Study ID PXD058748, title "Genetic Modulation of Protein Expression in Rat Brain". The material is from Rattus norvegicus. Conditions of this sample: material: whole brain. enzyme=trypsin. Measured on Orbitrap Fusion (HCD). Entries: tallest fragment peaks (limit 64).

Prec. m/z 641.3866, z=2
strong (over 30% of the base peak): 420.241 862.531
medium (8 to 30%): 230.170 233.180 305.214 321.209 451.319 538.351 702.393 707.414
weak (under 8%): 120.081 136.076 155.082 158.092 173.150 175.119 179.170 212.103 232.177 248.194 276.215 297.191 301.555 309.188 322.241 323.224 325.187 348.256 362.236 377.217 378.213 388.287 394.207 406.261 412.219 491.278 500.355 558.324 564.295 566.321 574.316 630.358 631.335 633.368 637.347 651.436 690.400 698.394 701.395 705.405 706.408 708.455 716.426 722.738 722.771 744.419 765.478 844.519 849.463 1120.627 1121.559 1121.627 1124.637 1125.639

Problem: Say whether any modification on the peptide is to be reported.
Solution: Yes. On the peptide: a TMTpro tag on the N-terminus and a TMTpro tag on K7.

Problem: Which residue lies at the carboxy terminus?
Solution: Lysine, i.e. K.

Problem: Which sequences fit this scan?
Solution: (tmtpro)-DPGGLSK(tmtpro)
Estimated probability: 0.98
Competing matches: n/a

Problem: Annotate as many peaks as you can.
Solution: 155.082 internal PG, 212.103 internal PGG, 305.214 tag ion, 325.187 internal PGGL, 412.219 internal PGGLS, 420.241 b1, 451.319 y1, 538.351 y2, 574.316 b3, 631.335 b4, 651.436 y3, 708.455 y4, 716.426 a5, 744.419 b5, 765.478 y5, 844.519 y6-H2O, 862.531 y6

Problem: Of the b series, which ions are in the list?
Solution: b1, b3, b4 and b5.

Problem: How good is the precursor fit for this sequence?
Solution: The m/z should be 641.3865 in theory, so the error is +0.1 ppm.